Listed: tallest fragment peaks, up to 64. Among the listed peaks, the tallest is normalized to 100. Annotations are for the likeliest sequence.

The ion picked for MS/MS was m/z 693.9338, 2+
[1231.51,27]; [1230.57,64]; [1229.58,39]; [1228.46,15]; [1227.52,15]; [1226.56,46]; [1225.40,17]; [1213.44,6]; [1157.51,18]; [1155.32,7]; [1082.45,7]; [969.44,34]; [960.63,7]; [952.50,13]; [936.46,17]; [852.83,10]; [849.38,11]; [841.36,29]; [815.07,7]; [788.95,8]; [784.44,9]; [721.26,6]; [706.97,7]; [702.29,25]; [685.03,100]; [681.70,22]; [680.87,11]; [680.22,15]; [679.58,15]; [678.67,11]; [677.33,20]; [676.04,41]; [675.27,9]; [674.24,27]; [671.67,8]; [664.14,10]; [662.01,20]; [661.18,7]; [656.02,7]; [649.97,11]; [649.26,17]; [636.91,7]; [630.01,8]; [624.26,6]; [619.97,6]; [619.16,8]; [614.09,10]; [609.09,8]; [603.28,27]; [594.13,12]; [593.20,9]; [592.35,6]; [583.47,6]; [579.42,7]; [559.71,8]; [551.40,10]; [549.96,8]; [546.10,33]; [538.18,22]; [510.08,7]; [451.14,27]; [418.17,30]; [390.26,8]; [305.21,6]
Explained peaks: 451.14 (y1) | 538.18 (y2) | 784.44 (y4) | 841.36 (y5) | 969.44 (y6) | 418.17 (b1) | 546.10 (b2) | 603.28 (b3) | 702.29 (b4) | 849.38 (b5) | 936.46 (b6) | 390.26 (a1) | 685.03 (precursor-18^2)
Top candidate: [TMTpro]-LQGVFSK[TMTpro]
How sure: 0.99
Modified residues: a TMTpro tag on the N-terminus and a TMTpro tag on K7; Chemical formula: C52[13C]14H109N11[15N]4O16; Mass error: +0.2 ppm; Explained intensity: 35%; Backbone bonds with an ion: 6 of 6; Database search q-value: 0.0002

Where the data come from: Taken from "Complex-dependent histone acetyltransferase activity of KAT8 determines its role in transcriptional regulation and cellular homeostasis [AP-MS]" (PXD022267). The sample was sourced from Homo sapiens. The sample: strain: THP-1; material: cells, anti-FLAG immunoprecipitate; treatment: anti-FLAG pull-down; mixed bait: parental, FLAG-KANSL2, FLAG-KANSL3, FLAG-KAT8. The sample was digested using trypsin. Measured on Orbitrap Fusion Lumos (CID). Fragment masses are of low resolution, good to about 0.5 m/z.